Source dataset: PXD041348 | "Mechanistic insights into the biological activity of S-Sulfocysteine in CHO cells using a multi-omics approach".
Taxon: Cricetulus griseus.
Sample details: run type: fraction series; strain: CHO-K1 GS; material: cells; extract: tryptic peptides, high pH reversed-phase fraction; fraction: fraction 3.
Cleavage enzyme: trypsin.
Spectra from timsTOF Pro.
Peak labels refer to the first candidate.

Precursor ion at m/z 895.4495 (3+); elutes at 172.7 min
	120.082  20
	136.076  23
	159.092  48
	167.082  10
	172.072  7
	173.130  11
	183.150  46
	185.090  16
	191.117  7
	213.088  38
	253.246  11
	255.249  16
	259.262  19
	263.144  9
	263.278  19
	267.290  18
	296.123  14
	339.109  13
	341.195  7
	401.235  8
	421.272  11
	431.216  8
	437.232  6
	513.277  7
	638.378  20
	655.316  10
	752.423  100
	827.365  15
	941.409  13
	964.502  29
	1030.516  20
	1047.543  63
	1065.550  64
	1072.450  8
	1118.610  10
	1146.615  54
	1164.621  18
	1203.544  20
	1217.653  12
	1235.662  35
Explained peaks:
mz,ion
120.08,immonium F
136.08,immonium Y
159.09,immonium W
172.07,internal NG
185.09,internal PD-28
213.09,internal PD
263.14,y2
638.38,b3
655.32,internal PISGWN
752.42,b4
964.50,b6
1047.54,b7-18
1065.55,b7
1146.62,b8-18
1164.62,b8
1203.54,y11
1217.65,b9-18
1235.66,b9
Peptide candidates:
#1 [TMTpro]-IGYNPDTVAFVPISGWNGDNML, good
Molecular formula: C116[13C]7H183N27[15N]2O36S; Bond coverage: 8 of 21; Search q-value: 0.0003; Peptide ends: one end was not made by the enzyme